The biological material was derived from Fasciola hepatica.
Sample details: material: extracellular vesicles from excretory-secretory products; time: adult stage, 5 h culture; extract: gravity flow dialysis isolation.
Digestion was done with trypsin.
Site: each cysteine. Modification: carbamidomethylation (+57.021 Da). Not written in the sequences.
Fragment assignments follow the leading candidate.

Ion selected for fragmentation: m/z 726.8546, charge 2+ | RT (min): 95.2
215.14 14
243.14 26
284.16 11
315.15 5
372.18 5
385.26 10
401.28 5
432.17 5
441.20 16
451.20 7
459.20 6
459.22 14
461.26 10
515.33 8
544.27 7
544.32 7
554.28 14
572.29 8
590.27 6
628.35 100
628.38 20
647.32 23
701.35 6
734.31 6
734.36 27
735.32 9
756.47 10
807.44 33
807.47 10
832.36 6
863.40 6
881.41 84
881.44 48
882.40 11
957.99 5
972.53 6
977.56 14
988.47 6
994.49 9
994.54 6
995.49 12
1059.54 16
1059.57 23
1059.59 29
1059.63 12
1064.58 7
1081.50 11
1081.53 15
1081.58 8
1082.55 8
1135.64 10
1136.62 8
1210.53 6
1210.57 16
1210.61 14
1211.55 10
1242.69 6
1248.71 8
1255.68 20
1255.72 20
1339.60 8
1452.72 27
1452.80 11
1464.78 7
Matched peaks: 461.26 [y3]; 647.32 [y5]; 881.41 [y7]; 994.49 [y8]; 1081.53 [y9]; 1210.57 [y10]; 1339.60 [y11]; 243.14 [b2]; 372.18 [b3]; 459.20 [b4]; 572.29 [b5]; 863.40 [b8]; 441.20 [b4-H2O]; 554.28 [b5-H2O]; 701.35 [b6-H2O]; 215.14 [a2]
Sequences that fit:
1. LEESIFSGEWQK, 99%
Chemical formula: C66H97N15O22
Monoisotopic mass: 1451.6933 Da
Precursor mass error: +1.0 ppm
Explained intensity: 28%
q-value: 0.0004
Protein match: Calpain-B (D915_000674, A0A4E0RJT9)
Taxon: Fasciola hepatica
Measured neutral mass: 1451.695 Da